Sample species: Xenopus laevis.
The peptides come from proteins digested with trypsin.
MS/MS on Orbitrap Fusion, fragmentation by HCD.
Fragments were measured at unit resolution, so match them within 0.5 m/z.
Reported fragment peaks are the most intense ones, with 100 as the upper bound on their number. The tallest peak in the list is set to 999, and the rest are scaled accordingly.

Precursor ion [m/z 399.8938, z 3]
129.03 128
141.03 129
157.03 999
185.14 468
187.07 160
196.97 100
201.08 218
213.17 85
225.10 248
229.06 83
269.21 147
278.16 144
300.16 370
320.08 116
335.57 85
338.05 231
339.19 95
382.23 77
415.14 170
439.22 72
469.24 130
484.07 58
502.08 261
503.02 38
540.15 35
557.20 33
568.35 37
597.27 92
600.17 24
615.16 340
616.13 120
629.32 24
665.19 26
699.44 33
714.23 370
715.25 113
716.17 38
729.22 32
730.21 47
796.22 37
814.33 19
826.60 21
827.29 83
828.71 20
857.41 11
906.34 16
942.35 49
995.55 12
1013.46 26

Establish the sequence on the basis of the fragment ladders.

From precursor m/z 399.8938 and charge 3+, the neutral mass comes to 1196.660 Da.

The y-ion series, read from the C-terminus, with a start of 19.018 (water plus a proton):
y2 278.16: +259.14 = possibly C + R, or K/Q + M
y3 415.14: +136.98 = H
y4 502.08: +86.94 = S
y5 615.16: +113.08 = L/I
y6 714.23: +99.07 = V
y7 827.29: +113.06 = L/I
y8 942.35: +115.06 = D
y9 1013.46: +71.11 = A
MH+ exceeds the last y ion by 184.21, corresponding to possibly A + L/I, or P + S

That gives (184.21 Da)ADLVLSH(259.14 Da); these steps do not settle the rest. Mass does not tell L from I, so L stands for either.

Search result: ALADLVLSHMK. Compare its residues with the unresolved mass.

AL weighs 184.121, for the gap of 184.21.
MK weighs 259.135, for the gap of 259.14.
Calculated mass 1196.659 Da; observed 1196.660 Da.

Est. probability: 99%
Annotated peaks:
  157.03 a2
  185.14 b2
  714.23 y6
  615.16 y5
  502.08 y4
  415.14 y3
  278.16 y2
  129.03 y1-H2O
  616.13 y5 M+1
  715.25 y6 M+1
  597.27 y5-H2O
  827.29 y7
  942.35 y8
  503.02 y4 M+1
  1013.46 y9